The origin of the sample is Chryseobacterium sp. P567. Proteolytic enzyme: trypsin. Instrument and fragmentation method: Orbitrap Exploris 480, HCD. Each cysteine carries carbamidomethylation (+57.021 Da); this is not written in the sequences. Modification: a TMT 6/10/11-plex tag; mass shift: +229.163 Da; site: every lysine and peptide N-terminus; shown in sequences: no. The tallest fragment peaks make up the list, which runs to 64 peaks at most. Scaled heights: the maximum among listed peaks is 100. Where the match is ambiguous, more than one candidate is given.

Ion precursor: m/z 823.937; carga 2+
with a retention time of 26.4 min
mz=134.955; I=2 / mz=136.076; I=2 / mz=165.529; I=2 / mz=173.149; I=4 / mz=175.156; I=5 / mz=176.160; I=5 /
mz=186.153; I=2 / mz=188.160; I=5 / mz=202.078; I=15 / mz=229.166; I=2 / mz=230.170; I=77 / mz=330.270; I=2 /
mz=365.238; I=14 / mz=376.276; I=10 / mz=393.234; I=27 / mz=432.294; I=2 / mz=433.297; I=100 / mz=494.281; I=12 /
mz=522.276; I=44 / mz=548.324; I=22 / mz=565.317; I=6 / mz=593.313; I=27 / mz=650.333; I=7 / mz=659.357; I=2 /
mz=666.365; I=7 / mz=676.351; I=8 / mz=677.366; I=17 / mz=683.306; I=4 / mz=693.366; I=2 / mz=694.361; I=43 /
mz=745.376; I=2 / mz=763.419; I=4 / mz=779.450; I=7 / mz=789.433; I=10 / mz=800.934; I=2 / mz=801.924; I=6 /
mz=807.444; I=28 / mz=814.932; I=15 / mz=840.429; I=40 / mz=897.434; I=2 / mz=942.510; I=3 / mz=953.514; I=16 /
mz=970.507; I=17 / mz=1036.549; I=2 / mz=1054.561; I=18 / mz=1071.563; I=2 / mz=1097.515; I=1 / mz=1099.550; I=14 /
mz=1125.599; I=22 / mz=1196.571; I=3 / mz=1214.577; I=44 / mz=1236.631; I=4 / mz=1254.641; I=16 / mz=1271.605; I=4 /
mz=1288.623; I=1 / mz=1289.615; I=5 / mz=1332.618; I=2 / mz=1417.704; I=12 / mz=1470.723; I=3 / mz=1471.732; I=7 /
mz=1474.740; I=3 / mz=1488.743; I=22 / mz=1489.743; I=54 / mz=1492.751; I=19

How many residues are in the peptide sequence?
It contains 10 residues.

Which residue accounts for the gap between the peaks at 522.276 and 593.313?
Peak-to-peak difference 71.037; matches alanine (A), residue mass 71.037.

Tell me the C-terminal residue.
K = lysine.

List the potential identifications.
YEATIYEDGK (0.99)

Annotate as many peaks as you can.
136.076 immonium Y, 230.170 whole tag, 365.238 a1, 376.276 y1, 393.234 b1, 433.297 y2, 494.281 a2, 522.276 b2, 548.324 y3, 565.317 a3, 593.313 b3, 659.357 y4-H2O, 666.365 a4, 676.351 b4-H2O, 677.366 y4, 694.361 b4, 779.450 a5, 789.433 b5-H2O, 807.444 b5, 814.932 prec-H2O^2, 840.429 y5, 942.510 a6, 953.514 y6, 970.507 b6, 1036.549 y7-H2O, 1054.561 y7, 1099.550 b7, 1125.599 y8, 1196.571 b8-H2O, 1214.577 b8, 1236.631 y9-H2O, 1254.641 y9, 1271.605 b9

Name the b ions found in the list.
b1, b2, b3, b4, b5, b6, b7, b8 and b9.